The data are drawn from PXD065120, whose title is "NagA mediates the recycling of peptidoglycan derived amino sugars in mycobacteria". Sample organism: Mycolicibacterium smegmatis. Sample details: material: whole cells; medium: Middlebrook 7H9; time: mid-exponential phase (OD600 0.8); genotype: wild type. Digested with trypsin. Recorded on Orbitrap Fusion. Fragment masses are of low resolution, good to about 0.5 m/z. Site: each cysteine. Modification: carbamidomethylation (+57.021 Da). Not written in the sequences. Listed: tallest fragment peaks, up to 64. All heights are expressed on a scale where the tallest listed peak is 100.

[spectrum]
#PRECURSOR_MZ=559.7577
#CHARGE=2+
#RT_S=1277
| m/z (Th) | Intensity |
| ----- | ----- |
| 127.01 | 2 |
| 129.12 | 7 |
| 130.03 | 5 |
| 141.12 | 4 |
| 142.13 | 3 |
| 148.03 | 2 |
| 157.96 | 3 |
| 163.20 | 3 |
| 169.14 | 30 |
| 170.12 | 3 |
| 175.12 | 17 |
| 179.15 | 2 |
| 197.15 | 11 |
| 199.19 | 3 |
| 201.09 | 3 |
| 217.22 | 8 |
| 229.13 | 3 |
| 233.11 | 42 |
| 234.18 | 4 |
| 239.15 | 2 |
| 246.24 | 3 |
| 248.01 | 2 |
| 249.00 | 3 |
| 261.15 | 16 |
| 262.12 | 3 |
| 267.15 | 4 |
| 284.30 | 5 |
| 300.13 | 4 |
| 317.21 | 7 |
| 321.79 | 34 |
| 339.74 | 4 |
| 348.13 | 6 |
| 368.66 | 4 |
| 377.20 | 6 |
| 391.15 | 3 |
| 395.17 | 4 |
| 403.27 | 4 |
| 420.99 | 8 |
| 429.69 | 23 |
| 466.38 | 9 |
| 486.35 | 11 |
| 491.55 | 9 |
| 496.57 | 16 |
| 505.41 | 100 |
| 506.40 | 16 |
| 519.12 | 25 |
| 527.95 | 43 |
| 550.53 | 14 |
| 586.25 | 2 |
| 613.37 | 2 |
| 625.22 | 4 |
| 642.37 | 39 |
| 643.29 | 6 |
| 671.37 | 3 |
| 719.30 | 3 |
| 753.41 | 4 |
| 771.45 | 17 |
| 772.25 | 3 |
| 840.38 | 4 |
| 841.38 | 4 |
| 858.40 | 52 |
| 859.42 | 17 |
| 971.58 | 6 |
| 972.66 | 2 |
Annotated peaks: 175.12 is y1 +R; 246.24 is y2 +A; 317.21 is y3 +A; 505.41 is y5 +GM; 642.37 is y6 +H; 321.79 is y6^2; 771.45 is y7 +E; 858.40 is y8 +S; 429.69 is y8^2; 971.58 is y9 +L; 486.35 is y9^2; 261.15 is b2 +M[+15.9949]L; 348.13 is b3 +S; 671.37 is b6 +EHG; 229.13 is y2-NH3; 300.13 is y3-NH3; 753.41 is y7-H2O; 840.38 is y8-H2O; 841.38 is y8-NH3; 233.11 is a2; 506.40 is y5 iso1; 859.42 is y8 iso1; 972.66 is y9 iso1
Interpretation: M[+15.9949]LSEHGMAAR
Match confidence: almost certain
Modifications: oxidation on M1 | Mass error: -0.0 ppm | Explained intensity: 60% | Order not fixed by the main ion series: none